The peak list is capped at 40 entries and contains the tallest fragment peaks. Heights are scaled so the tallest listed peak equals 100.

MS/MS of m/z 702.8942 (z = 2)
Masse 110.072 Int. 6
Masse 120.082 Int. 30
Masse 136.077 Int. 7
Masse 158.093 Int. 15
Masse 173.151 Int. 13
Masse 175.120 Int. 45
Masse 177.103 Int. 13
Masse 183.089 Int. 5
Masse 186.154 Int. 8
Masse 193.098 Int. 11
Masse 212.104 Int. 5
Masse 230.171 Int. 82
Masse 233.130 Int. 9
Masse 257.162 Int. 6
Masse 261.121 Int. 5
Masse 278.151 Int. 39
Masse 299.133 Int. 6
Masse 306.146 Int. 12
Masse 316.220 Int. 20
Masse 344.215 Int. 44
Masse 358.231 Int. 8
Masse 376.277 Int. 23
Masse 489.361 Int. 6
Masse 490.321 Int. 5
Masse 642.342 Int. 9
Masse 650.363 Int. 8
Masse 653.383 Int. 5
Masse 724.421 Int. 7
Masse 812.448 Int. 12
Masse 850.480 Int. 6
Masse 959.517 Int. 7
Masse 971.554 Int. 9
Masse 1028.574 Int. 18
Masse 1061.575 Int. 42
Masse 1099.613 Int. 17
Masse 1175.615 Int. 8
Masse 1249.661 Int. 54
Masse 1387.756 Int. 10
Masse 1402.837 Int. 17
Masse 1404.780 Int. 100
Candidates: {"[TMT6plex]-NPNSIGFATVR": "99%"}
Modifications: a TMT 6/10/11-plex tag on the N-terminus
Chemical formula: C59[13C]4H102N17[15N]O18
Theoretical neutral mass: 1403.7724 Da
Error: +1.0 ppm
Bonds covered: 7 of 10
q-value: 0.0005
Species: Cupriavidus necator
Neutral mass: 1403.774 Da
Residues the ladder does not order: P2-N3, A8-V10
Fragment assignments: imm. F 120.08; y1-NH3 158.09; y1 175.12; intact tag 230.17; y2-NH3 257.16; int(PNS) 299.13; a1 316.22; b1 344.22; b4 642.34; y6 650.36; b6 812.45; y8 850.48; b7 959.52; y10 1061.58; p 1404.78

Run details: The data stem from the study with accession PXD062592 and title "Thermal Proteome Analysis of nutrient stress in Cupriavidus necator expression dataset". This one is from Cupriavidus necator H16. The sample: strain: H16; material: cells. Enzyme: trypsin. Spectrometer: Q Exactive. Charge deconvolution was applied to those fragments whose charge was readable.